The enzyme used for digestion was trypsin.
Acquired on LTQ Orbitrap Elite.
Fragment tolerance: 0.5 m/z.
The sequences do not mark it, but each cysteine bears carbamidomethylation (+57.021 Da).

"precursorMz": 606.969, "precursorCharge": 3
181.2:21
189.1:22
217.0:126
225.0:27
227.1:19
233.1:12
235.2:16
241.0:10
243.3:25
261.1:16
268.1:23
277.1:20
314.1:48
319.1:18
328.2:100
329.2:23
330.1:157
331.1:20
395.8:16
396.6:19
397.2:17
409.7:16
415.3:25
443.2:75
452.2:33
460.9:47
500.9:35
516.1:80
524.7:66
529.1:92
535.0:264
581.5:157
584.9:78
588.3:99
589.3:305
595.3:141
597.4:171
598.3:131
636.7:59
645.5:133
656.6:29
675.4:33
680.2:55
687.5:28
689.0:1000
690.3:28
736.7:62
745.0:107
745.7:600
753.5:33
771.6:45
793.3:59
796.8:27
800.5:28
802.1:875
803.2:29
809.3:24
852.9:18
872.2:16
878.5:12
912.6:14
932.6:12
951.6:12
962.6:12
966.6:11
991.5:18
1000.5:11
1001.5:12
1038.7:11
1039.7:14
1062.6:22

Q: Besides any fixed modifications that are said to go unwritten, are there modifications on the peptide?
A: Yes. The peptide carries the following: a heavy SILAC label on R15.

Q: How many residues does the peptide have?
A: It contains 15 residues.

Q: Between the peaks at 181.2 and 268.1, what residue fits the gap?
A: The step is 86.9; serine (S) has residue mass 87.0 and matches it.

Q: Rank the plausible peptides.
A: SELLSQLQQHEEESR(+6)
Est. probability: 0.99

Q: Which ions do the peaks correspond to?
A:
- y1, 181.2
- y2, 268.1
- y5^2, 328.2
- y7^2, 460.9
- y8^2, 524.7
- y9^2, 581.5
- y10^2, 645.5
- y11^2, 689.0
- y12^2, 745.7
- y13^2, 802.1
- y13^3, 535.0
- b2, 217.0
- b3, 330.1
- b4, 443.2
- y13-H2O^3, 529.1
- b7-H2O, 753.5
- a2, 189.1
- a4, 415.3

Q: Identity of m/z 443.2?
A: Identity of m/z 443.2: b4 - the first 4 residues (SELL), charge 1+.

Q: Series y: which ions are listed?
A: y1, y2, y5, y7, y8, y9, y10, y11, y12 and y13.